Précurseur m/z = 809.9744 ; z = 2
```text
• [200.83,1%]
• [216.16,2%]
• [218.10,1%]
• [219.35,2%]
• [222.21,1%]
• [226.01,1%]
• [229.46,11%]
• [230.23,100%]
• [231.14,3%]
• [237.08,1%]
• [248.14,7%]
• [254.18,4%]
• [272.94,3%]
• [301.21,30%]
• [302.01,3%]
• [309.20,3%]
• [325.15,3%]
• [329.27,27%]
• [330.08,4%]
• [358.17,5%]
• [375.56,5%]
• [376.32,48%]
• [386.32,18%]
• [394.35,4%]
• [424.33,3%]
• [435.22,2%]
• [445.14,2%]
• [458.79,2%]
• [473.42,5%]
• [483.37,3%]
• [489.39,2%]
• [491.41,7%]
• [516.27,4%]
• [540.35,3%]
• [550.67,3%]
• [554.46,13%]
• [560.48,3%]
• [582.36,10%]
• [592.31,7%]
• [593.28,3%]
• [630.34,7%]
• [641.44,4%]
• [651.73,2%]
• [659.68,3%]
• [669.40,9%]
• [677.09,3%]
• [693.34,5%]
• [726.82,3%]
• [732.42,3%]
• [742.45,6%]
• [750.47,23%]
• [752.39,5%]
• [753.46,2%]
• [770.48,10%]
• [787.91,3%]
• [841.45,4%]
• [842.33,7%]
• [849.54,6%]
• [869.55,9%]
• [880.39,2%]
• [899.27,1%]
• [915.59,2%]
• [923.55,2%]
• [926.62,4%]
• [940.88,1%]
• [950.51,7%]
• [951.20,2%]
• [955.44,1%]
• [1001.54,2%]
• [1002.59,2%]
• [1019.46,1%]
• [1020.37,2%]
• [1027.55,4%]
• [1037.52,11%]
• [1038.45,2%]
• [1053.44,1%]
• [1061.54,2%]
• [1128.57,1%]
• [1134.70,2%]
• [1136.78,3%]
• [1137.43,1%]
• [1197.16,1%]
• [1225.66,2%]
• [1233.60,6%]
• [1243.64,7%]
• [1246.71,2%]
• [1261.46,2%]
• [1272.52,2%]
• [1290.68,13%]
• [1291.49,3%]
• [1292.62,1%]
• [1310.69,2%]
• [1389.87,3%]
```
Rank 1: [TMT6plex]-VGPVSTVGTTDK[TMT6plex] (confident, 99%)
Modified residues: a TMT 6/10/11-plex tag on the N-terminus and a TMT 6/10/11-plex tag on K12; Elemental formula: C65[13C]8H125N15[15N]2O23; Theoretical neutral mass: 1617.9343 Da; Precursor mass error: -0.1 ppm; Backbone bonds with an ion: 11 of 11; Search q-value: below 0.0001
Fragment assignments: 301.21 = a1 | 329.27 = b1 | 376.32 = y1 | 386.32 = b2 | 483.37 = b3 | 491.41 = y2 | 554.46 = a4 | 582.36 = b4 | 592.31 = y3 | 593.28 = y3 iso1 | 641.44 = a5 | 669.40 = b5 | 693.34 = y4 | 732.42 = y5-H2O | 742.45 = a6 | 750.47 = y5 | 752.39 = b6-H2O | 753.46 = b6-H2O iso1 | 770.48 = b6 | 849.54 = y6 | 869.55 = b7 | 926.62 = b8 | 950.51 = y7 | 1027.55 = b9 | 1037.52 = y8 | 1038.45 = y8 iso1 | 1225.66 = b11-H2O | 1233.60 = y10 | 1243.64 = b11 | 1290.68 = y11 | 1291.49 = y11 iso1

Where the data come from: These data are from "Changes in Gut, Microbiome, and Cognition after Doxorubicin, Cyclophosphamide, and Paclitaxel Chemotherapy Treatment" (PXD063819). The sample originates from Mus musculus. Mice were treated with chemotherapy (doxorubicin, cyclophosphamide and paclitaxel) to relate intestinal inflammation, gut microbiome changes and cognitive changes. Proteins were quantified in one TMT multiplex combining treated and control samples, split into basic-pH super-fractions. Proteins were subjected to digestion with trypsin. Analysis was carried out on Orbitrap Eclipse. Fragment tolerance: 0.5 m/z.